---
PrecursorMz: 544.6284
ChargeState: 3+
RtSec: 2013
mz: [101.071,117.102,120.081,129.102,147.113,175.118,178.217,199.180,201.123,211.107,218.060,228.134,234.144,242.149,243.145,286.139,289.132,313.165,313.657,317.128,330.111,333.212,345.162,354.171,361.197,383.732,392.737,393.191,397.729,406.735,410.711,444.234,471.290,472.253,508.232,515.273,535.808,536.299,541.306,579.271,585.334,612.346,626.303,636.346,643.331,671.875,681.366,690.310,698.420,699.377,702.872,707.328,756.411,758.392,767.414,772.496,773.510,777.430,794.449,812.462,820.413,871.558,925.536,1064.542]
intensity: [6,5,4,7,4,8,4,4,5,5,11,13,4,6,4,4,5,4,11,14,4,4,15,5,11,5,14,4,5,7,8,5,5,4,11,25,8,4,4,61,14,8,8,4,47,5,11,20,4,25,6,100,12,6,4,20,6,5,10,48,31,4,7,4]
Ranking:
  VQNKAASLIQAM[Oxidation]WR [0.99]
Modified residues: oxidation on M12 | Bond coverage: 10 of 13 | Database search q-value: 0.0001 | Neutral mass: 1630.863 Da | Stretches of unproven order: V1-Q2, N3-A5
Fragment ions:
- 101.071: Q immonium
- 175.118: y1
- 201.123: internal SL
- 211.107: b2-NH3
- 228.134: b2
- 242.149: internal IQ
- 243.145: internal NK
- 354.171: y5 2+
- 361.197: y2
- 397.729: b8-H2O 2+
- 406.735: b8 2+
- 410.711: y6 2+
- 444.234: y3-CH4SO
- 508.232: y3
- 515.273: y4-CH4SO
- 541.306: b5
- 579.271: y4
- 612.346: b6
- 636.346: b12 2+
- 643.331: y5-CH4SO
- 681.366: b7-H2O
- 690.310: y5-NH3
- 699.377: b7
- 702.872: y12 2+
- 707.328: y5
- 756.411: y6-CH4SO
- 758.392: y13-NH3 2+
- 794.449: b8-H2O
- 812.462: b8
- 820.413: y6
- 925.536: b9

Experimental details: Recorded for this sample: run type: standard; material: synthetic tryptic peptide pool. Precursors were fragmented using HCD; instrument: Orbitrap Fusion ETD. Material: synthetic peptides.